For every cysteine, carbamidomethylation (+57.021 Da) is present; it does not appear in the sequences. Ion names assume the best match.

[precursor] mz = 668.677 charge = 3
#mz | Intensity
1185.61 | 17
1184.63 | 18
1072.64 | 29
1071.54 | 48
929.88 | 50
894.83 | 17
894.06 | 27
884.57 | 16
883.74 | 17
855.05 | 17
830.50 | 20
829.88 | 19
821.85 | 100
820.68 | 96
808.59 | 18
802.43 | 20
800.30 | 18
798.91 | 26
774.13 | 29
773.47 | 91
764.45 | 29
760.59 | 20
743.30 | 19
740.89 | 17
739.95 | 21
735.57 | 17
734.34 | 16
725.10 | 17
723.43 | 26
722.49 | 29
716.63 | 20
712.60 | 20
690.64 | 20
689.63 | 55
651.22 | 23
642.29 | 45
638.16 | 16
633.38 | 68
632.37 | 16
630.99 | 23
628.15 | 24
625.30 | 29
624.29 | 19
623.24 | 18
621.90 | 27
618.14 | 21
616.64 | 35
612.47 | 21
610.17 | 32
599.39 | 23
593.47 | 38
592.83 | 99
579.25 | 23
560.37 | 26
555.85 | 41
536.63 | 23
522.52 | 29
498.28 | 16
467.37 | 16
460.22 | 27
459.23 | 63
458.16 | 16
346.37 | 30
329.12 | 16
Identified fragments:
346.37	y3 +QAK
459.23	y4 +I
560.37	y5 +T
689.63	y6 +E
820.68	y7 +M
467.37	y8++ +L
618.14	y11++ +LGM
642.29	b6
1071.54	b10
536.63	b10++
1184.63	b11 +L
592.83	b11++
773.47	b14++ +MET
829.88	b15++ +I
894.06	b16++ +Q
929.88	b17++ +A
802.43	y7-H2O
624.29	b6-H2O
625.30	b6-NH3
460.22	y4 isotope
690.64	y6 isotope
1072.64	b10 isotope
1185.61	b11 isotope
Match: VGELNEQLGMLMETIQAK (confidence 99%)
Modifications: none | Chemical formula: C85H146N22O29S2 | Monoisotopic mass: 2003.0067 Da | Explained intensity: 46% | Order not shown by the fragments: V1-E6, L8-M10

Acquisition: Species sampled: Homo sapiens. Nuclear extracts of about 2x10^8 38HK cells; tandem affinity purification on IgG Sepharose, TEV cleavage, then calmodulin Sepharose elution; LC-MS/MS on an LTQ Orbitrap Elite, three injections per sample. Sample details: strain: 38HK (HPV38 E6/E7-transformed keratinocytes); material: nuclear protein extract; extract: tandem affinity purification (IgG then calmodulin). Digested with trypsin. Acquisition: CID on LTQ Orbitrap Elite. Low-resolution MS/MS; allow 0.5 m/z on fragment masses.